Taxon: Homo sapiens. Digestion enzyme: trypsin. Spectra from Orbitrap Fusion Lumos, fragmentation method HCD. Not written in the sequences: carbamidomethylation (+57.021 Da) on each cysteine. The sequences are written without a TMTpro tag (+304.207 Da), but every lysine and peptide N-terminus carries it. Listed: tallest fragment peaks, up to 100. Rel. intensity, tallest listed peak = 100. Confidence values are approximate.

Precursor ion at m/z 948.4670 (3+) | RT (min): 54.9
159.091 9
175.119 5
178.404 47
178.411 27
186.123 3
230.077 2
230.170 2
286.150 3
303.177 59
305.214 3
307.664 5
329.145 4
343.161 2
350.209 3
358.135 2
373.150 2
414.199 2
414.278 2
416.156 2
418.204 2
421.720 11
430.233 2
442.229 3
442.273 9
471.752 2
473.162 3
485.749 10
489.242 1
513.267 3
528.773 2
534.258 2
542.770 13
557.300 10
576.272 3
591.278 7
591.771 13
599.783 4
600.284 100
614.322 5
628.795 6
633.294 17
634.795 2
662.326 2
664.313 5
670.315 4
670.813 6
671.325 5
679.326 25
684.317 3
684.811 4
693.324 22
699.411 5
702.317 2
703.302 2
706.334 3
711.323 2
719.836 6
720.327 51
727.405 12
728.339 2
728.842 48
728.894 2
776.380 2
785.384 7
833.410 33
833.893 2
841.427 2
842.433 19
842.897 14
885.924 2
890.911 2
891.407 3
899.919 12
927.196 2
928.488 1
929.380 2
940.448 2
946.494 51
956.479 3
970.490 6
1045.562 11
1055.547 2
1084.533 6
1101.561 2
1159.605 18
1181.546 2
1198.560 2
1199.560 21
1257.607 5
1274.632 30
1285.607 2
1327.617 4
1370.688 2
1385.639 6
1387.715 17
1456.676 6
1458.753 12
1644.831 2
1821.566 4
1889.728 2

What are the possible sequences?
HDGLDQNDWAIDNVLISGSADQR [very strong]

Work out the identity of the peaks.
600.284 is b8 2+, 303.177 is y2, 720.327 is y7, 946.494 is y9, 728.842 is b10 2+, 833.410 is y8, 1274.632 is y12, 693.324 is b9 2+, 1199.560 is b8, 842.433 is b5, 1159.605 is y11, 633.294 is y6, 1387.715 is y13, 842.897 is b12 2+, 591.771 is b8-NH3 2+, 542.770 is b7 2+, 1458.753 is y14, 899.919 is b13 2+, 727.405 is b4, 1045.562 is y10, 421.720 is b5 2+, 557.300 is b2, 485.749 is b6 2+, 159.091 is imm W, 442.273 is b1, 785.384 is b11 2+, 591.278 is b8-H2O 2+, 970.490 is b6, 1456.676 is b10, 1084.533 is b7, 1385.639 is b9, 719.836 is b10-H2O 2+, 175.119 is y1, 614.322 is b3, 1257.607 is y12-NH3, 699.411 is a4, 307.664 is b3 2+, 684.811 is b9-NH3 2+, 329.145 is DNV internal, 891.407 is b13-NH3 2+, 286.150 is y2-NH3, 442.229 is IDNV internal, 576.272 is y5, 473.162 is DQND internal, 684.317 is b9-H2O 2+, 305.214 is cleaved tag, 416.156 is NDW internal, 703.302 is y7-NH3, 534.258 is b7-NH3 2+, 414.278 is a1, 1370.688 is y13-NH3, 940.448 is b14-H2O 2+, 358.135 is DQN internal, 230.077 is ND internal, 418.204 is y3, 702.317 is y7-H2O, 373.150 is DWA internal, 414.199 is GLDQ internal, 833.893 is b12-H2O 2+, 343.161 is IDN internal, 1644.831 is y15, 1181.546 is b8-H2O, 776.380 is b11-H2O 2+, 890.911 is b13-H2O 2+, 489.242 is y4, 928.488 is y9-H2O

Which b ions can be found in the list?
b1, b2, b3, b4, b5, b6, b7, b8, b9, b10, b11, b12 and b13.

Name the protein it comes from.
Reelin (RELN, P78509), residues 2645 to 2667.

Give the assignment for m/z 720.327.
Identity of m/z 720.327: y7 - the last 7 residues (SGSADQR), charge 1+.